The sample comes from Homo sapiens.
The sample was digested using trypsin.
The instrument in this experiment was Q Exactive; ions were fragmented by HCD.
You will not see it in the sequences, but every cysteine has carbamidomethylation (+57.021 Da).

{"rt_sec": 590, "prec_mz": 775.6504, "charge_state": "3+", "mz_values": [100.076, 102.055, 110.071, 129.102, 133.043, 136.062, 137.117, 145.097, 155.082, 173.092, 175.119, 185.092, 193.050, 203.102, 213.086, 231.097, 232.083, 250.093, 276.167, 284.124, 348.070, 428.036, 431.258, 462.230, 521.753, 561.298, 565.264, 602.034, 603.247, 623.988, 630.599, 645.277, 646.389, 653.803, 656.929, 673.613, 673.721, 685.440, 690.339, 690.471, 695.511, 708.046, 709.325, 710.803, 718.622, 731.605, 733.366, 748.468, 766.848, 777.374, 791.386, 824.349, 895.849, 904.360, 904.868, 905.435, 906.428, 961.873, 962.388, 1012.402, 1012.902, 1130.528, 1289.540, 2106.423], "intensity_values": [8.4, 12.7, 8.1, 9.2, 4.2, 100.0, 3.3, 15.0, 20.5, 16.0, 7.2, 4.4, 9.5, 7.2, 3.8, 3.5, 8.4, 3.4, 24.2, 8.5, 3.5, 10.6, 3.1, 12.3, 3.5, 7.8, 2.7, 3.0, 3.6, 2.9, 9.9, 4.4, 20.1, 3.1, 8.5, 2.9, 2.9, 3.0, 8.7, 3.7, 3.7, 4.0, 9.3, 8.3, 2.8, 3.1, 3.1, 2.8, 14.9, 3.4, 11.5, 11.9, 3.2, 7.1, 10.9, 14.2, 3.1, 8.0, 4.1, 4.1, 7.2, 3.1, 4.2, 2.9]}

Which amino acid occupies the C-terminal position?
R (arginine).

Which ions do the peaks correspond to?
[(102.06, "imm(E)"), (110.07, "imm(H)"), (133.04, "imm(C(cam))"), (145.10, "a(2)"), (155.08, "b(2)-H2O"), (173.09, "b(2)"), (175.12, "y(1)"), (203.10, "int(TE-CO)"), (213.09, "int(TE-H2O)"), (231.10, "int(TE)"), (276.17, "y(2)"), (284.12, "b(3)-H2O"), (462.23, "y(4)"), (521.75, "y(9)++"), (561.30, "y(5)"), (565.26, "y(10)++"), (645.28, "y(11)++"), (690.34, "y(6)"), (709.33, "y(12)++"), (766.85, "y(13)++"), (791.39, "y(7)"), (824.35, "y(14)++"), (895.85, "y(15)-NH3++"), (904.36, "y(15)++"), (904.87, "y(15)++ iso1"), (905.44, "y(8)"), (961.87, "y(16)++"), (1012.40, "y(17)++"), (1012.90, "y(17)++ iso1"), (1289.54, "y(11)")]

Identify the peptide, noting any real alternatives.
ATETDCN(deam)DKCSHNTEVGETR (confident)

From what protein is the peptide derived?
HMG box transcription factor BBX (BBX, Q8WY36), residues 865 to 884.

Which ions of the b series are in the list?
b2.